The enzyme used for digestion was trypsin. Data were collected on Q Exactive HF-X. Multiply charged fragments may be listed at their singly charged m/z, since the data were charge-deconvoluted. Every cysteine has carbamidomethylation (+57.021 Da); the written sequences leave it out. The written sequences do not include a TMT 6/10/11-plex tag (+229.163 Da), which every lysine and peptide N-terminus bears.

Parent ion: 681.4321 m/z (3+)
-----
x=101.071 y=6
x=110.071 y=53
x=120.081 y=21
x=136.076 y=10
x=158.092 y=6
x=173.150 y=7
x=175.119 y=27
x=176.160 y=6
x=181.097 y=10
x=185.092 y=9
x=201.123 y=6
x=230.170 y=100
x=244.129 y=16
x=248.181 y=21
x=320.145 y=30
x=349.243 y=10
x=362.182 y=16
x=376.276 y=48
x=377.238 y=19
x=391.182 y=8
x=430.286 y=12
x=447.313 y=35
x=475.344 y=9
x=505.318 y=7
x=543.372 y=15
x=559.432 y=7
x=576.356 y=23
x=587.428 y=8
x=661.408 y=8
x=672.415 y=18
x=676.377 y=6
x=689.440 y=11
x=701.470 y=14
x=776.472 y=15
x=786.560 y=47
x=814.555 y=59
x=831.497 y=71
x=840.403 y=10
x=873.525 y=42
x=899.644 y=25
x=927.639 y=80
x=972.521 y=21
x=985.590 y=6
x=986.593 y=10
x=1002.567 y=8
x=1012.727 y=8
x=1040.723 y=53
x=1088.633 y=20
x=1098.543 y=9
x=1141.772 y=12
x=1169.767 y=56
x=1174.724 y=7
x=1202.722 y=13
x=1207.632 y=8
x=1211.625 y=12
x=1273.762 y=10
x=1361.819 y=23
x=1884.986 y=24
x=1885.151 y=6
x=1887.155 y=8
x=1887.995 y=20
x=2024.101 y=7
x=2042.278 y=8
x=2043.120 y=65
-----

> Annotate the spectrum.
{"y1": 376.276, "y2": 447.313, "y3": 576.356, "y4": 689.440, "y5": 776.472, "y6": 873.525, "y7": 1002.567, "b1": 587.428, "b2": 701.470, "b3": 814.555, "b4": 927.639, "b5": 1040.723, "b6": 1169.767, "y2-NH3": 430.286, "y4-NH3": 672.415, "a1": 559.432, "a3": 786.560, "a4": 899.644, "a5": 1012.727, "a6": 1141.772, "parent": 2042.278, "tag ion": 230.170}

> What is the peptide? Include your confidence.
{"KNLLLEPSLEAK": "almost certain"}

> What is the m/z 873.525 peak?
The signal at m/z 873.525 corresponds to y6, namely the last 6 residues (PSLEAK), charge 1+.

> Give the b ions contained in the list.
b1, b2, b3, b4, b5 and b6.

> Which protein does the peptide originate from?
Vacuolar protein sorting-associated protein 37A (VPS37A, Q8NEZ2), residues 282 to 293.